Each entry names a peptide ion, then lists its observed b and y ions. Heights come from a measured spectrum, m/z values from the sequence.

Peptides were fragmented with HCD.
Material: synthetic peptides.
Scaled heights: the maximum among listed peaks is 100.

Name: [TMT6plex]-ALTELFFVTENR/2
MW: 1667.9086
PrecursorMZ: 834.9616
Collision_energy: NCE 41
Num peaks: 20
175.119 74 y1
289.162 66 y2
301.207 96 b1
414.291 41 b2
418.204 8 y3
515.339 27 b3
519.252 16 y4
618.321 13 y5
644.382 100 b4
757.466 88 b5
765.389 15 y6
904.534 71 b6
912.457 18 y7
1025.542 25 y8
1051.603 26 b7
1150.671 5 b8
1154.584 10 y9
1251.719 1 b9
1255.632 20 y10
1368.716 15 y11

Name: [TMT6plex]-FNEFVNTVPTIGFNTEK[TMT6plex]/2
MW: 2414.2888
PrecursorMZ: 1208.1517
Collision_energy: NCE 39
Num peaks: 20
376.276 89 y1
377.239 46 b1
491.282 39 b2
505.318 29 y2
606.366 27 y3
620.324 100 b3
720.409 23 y4
767.393 80 b4
866.461 44 b5
867.477 29 y5
924.499 40 y6
980.504 42 b6
1081.552 39 b7
1138.631 6 y8
1180.620 17 b8
1235.683 67 y9
1334.752 6 y10
1378.720 2 b10
1435.799 2 y11
1549.842 2 y12

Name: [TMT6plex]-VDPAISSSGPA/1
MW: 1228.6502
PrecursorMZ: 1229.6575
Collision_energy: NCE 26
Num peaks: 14
329.239 8 b1
444.266 100 b2
505.225 4 y6
541.318 1 b3
612.355 16 b4
618.309 2 y7
725.440 50 b5
786.399 22 y9
812.472 20 b6
899.504 15 b7
901.426 8 y10
986.536 19 b8
1043.557 27 b9
1140.610 1 b10

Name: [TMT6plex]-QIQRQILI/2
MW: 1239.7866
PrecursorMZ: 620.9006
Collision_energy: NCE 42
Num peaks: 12
132.102 13 y1
245.186 22 y2
358.229 82 b1
378.240 100 b4 2+
442.269 63 b5 2+
471.313 80 b2
498.811 52 b6 2+
555.353 17 b7 2+
599.371 61 b3
755.473 19 b4
770.488 19 y6
883.572 33 y7

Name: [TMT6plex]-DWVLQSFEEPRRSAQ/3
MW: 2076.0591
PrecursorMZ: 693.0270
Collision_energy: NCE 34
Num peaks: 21
147.076 12 y1
345.197 35 b1
357.704 100 y6 2+
422.225 30 y7 2+
461.247 7 y4
531.276 23 b2
560.281 6 y9 2+
603.797 5 y10 2+
630.345 89 b3
667.826 4 y11 2+
714.401 9 y6
724.368 12 y12 2+
743.429 52 b4
773.902 7 y13 2+
808.917 4 b11 2+
843.443 4 y7
866.942 39 y14 2+
871.488 21 b5
958.520 16 b6
1234.631 12 b8
1363.673 7 b9

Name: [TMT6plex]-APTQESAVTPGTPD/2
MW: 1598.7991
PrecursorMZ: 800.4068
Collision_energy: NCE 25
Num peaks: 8
231.098 75 y2
332.145 4 y3
486.219 71 y5
587.267 21 y6
914.478 12 b7
1013.547 42 b8
1114.594 100 b9
1369.716 29 b12

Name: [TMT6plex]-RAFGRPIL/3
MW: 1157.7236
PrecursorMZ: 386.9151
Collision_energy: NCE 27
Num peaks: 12
132.102 100 y1
193.639 52 b1 2+
229.158 19 b2 2+
245.186 5 y2
302.692 5 b3 2+
331.203 14 b4 2+
342.239 19 y3
409.253 52 b5 2+
457.780 57 b6 2+
555.361 71 y5
702.430 29 y6
773.467 19 y7

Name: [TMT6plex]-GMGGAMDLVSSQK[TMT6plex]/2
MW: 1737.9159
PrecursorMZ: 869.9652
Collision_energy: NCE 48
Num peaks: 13
287.192 51 b1
376.276 25 y1
418.232 23 b2
475.254 18 b3
532.275 34 b4
591.366 10 y3
603.312 34 b5
678.398 14 y4
734.353 12 b6
849.380 100 b7
890.551 3 y6
962.464 11 b8
1061.532 3 b9